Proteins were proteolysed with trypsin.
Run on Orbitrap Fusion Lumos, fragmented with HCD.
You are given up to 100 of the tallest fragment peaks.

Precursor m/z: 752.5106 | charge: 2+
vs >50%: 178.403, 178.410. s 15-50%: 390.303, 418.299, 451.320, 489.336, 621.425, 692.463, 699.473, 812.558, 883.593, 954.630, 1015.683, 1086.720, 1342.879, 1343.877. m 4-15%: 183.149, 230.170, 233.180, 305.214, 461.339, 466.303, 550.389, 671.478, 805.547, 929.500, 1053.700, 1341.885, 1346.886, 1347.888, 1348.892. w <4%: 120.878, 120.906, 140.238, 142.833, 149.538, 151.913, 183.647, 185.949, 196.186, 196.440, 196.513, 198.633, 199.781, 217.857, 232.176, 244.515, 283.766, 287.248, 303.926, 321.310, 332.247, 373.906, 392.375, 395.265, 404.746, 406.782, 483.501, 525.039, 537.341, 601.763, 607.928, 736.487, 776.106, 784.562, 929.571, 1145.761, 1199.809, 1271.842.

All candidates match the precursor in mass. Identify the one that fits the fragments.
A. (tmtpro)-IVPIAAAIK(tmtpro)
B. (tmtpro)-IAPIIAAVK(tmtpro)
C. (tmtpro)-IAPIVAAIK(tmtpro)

Answer: B ((tmtpro)-IAPIIAAVK(tmtpro)).

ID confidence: 0.99
Peak annotations:
m/z 451.32: y1
m/z 550.39: y2
m/z 621.43: y3
m/z 692.46: y4
m/z 805.55: y5
m/z 1015.68: y7
m/z 1086.72: y8
m/z 418.30: b1
m/z 489.34: b2
m/z 699.47: b4
m/z 812.56: b5
m/z 883.59: b6
m/z 954.63: b7
m/z 1053.70: b8
m/z 390.30: a1
m/z 461.34: a2
m/z 671.48: a4
m/z 784.56: a5
m/z 395.27: APII internal
m/z 466.30: PIIAA internal
m/z 305.21: cleaved tag